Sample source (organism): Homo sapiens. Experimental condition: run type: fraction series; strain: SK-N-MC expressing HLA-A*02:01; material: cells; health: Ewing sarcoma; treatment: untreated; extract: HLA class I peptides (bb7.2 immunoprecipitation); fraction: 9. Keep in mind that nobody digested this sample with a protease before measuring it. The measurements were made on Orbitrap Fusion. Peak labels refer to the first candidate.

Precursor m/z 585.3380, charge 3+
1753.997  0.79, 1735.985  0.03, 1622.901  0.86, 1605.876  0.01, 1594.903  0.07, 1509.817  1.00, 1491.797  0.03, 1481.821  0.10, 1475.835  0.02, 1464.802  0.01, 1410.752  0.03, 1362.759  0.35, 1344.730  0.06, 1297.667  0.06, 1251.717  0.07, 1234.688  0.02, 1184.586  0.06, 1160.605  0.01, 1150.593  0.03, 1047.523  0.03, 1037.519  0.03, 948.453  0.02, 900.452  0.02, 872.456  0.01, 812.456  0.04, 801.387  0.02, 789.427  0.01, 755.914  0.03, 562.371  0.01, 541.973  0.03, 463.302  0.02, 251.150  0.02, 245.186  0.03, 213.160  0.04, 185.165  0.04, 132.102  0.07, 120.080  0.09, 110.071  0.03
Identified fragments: H immonium 110.071 | F immonium 120.080 | y1 132.102 | a2 185.165 | b2 213.160 | y2 245.186 | internal LH 251.150 | b4 463.302 | b5 562.371 | b11 1234.688 | b12-H2O 1344.730 | b12 1362.759 | y12-H2O 1410.752 | a13 1481.821 | b13-H2O 1491.797 | b13 1509.817 | a14 1594.903 | b14-NH3 1605.876 | b14 1622.901 | p 1753.997
Candidate: VLLHVKRGDESQFLL
Reliability: very strong, 99%
Modified residues: none
Elemental formula: C80H132N22O22
Mass error: +2.0 ppm
Intensity explained: 87%
Backbone bonds with an ion: 7 of 14
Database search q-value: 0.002
Taxon: Homo sapiens
Precursor neutral mass: 1752.992 Da